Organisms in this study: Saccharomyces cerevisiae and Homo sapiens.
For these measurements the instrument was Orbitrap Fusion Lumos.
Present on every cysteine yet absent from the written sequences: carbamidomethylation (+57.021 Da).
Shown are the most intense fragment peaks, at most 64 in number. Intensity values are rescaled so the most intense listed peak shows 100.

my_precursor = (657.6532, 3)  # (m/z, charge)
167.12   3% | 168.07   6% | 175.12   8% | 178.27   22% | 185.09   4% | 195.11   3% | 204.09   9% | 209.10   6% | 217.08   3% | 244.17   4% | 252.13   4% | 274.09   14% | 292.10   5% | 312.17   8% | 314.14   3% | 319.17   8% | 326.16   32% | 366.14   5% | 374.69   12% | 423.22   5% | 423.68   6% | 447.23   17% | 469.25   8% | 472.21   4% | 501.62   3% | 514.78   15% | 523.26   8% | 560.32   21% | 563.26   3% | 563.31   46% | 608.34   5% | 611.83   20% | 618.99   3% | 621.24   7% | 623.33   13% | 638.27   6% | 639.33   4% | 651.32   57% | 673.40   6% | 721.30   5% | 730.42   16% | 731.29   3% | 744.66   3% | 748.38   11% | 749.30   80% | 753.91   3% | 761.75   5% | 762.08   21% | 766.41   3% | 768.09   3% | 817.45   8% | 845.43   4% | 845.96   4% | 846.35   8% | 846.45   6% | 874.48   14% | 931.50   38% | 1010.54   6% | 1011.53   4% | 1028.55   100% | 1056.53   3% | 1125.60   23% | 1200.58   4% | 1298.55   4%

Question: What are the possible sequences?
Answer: (ac)-AS(ph)PSRQPPPGGSGLLQGSR (highly likely); else (ac)-ASPS(ph)RQPPPGGSGLLQGSR (less likely)

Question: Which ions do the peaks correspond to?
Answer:
175.12 → y1
319.17 → y3
447.23 → y4
560.32 → y5
673.40 → y6
730.42 → y7
817.45 → y8
874.48 → y9
931.50 → y10
1028.55 → y11
514.78 → y11 2+
1125.60 → y12
563.31 → y12 2+
611.83 → y13 2+
753.91 → y15 2+
845.96 → y17 2+
621.24 → b5
749.30 → b6
846.35 → b7
423.68 → b7 2+
472.21 → b8 2+
1298.55 → b13
1010.54 → y11-H2O
1011.53 → y11-NH3
523.26 → b5-H3PO4
651.32 → b6-H3PO4
731.29 → b6-H2O
326.16 → b6-H3PO4 2+
748.38 → b7-H3PO4
374.69 → b7-H3PO4 2+
845.43 → b8-H3PO4
423.22 → b8-H3PO4 2+
1056.53 → b11-H3PO4
1200.58 → b13-H3PO4
721.30 → a6
167.12 → int. PP-CO
185.09 → int. PS
195.11 → int. PP
252.13 → int. PPG
469.25 → int. PSRQ
846.45 → y17 2+ 13C

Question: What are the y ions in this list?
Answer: y1, y3, y4, y5, y6, y7, y8, y9, y10, y11, y12, y13, y15 and y17.

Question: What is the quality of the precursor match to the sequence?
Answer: The theoretical m/z is 657.6530, which gives an error of +0.3 ppm.